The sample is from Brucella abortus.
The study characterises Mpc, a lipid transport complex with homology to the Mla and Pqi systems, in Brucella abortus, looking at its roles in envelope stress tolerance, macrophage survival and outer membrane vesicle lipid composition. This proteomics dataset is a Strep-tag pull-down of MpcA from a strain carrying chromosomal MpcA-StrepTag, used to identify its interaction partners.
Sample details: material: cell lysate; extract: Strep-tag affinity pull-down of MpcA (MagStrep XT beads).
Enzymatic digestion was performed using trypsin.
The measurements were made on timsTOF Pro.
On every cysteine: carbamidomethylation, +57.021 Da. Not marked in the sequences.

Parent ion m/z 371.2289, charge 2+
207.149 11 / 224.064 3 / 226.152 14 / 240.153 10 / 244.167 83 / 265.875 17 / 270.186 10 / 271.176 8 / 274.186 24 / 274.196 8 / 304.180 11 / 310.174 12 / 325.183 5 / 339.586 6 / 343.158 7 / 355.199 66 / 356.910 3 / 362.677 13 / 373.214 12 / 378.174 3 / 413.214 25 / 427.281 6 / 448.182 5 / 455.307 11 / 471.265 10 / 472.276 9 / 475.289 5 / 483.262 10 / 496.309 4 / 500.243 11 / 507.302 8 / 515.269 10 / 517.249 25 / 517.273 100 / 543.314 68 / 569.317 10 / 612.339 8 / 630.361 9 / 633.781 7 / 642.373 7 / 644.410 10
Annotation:
y2 244.17
y3 373.21
y4 472.28
y5 543.31
y6 642.37
b3 270.19
y3-18 355.20
Best candidate: VVAVEPK
ID confidence: 99%
Precursor mass error: +0.0 ppm
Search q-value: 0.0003
Protein match: cysteine synthase (BAB1_1968, Q2YLV2)
Residues: 215-221
Taxon: Brucella abortus